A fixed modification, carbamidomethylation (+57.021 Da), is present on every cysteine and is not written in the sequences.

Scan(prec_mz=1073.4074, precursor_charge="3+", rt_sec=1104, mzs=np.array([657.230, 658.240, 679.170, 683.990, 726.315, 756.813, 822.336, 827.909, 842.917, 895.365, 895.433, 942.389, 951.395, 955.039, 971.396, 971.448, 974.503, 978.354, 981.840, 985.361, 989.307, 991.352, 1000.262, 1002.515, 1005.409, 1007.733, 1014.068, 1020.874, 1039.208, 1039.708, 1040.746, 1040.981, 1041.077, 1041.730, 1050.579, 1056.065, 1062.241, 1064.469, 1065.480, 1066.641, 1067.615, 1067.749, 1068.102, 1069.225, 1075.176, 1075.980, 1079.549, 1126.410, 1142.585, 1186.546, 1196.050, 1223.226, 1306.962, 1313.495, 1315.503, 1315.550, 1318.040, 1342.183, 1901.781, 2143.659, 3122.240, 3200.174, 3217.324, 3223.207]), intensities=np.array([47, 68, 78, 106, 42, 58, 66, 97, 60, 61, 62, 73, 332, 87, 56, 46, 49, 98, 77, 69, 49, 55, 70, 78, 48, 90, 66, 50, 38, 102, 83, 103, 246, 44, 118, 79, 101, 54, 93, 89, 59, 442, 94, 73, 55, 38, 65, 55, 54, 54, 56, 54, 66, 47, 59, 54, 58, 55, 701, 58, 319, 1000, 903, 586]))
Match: ETQTHENMSQLSEEEQNKDY(ph)QDCS(ph)K (confidence 0.50)
Measured neutral mass: 3217.200 Da
Marked peaks: 726.315 = b6, 971.396 = b8, 1901.781 = b16, 951.395 = b16 2+, 1315.503 = b21 2+, 822.336 = b7-H2O, 942.389 = b16-H2O 2+, 1040.746 = parent-H3PO4 3+, 1067.749 = parent-NH3 3+, 1041.077 = parent-H3PO4 3+ isotope

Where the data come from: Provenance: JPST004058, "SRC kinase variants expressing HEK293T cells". The biological material was derived from Homo sapiens. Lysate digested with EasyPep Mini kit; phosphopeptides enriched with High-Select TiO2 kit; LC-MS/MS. Conditions of this sample: strain: HEK293T; material: cell lysate; extract: TiO2 phosphopeptide enrichment. The digest was prepared with trypsin.